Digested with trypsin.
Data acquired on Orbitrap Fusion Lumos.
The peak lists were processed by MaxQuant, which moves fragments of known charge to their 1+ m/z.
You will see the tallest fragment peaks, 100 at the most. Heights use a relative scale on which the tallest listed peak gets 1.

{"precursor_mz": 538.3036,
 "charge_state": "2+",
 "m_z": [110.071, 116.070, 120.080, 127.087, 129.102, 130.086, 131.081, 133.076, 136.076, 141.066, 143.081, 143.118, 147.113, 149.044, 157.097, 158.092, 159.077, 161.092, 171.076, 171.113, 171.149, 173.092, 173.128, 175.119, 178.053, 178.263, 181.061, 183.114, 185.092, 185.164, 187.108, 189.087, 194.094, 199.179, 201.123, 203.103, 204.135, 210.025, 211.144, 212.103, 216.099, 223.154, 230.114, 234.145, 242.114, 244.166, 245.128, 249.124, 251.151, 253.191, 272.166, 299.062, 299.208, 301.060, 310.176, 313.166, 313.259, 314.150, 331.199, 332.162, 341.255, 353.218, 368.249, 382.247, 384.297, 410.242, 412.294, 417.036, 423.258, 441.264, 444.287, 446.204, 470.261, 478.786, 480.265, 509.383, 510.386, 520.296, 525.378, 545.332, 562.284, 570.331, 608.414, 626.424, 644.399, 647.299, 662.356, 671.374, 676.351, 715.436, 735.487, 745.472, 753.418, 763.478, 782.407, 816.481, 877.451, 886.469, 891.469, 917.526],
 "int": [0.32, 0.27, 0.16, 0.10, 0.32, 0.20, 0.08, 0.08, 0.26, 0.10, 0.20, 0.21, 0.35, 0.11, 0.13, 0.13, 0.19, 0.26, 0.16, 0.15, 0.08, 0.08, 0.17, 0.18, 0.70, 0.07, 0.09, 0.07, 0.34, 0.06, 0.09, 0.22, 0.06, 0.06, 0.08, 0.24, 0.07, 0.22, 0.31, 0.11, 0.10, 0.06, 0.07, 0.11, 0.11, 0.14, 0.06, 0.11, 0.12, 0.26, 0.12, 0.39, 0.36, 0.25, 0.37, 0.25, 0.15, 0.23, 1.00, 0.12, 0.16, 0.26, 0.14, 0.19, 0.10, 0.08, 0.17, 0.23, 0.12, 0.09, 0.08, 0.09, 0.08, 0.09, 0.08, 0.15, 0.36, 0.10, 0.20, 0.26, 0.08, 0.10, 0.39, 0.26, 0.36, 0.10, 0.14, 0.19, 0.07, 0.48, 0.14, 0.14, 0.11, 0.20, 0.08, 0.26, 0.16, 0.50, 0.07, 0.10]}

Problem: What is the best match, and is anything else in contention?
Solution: ASTTAVTLPSK
Reliability: secure, 99%

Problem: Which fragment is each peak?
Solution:
y1 +K: 147.113
y2 +S: 234.145
y3 +P: 331.199
y4 +L: 444.287
y5 +T: 545.332
y6 +V: 644.399
y7 +A: 715.436
y8 +T: 816.481
y9 +T: 917.526
b2 +AS: 159.077
y1-H2O: 129.102
y1-NH3: 130.086
b2-H2O: 141.066
b3-H2O: 242.114
a2: 131.081

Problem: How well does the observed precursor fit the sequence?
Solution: Calculated m/z: 538.3033; error: +0.5 ppm.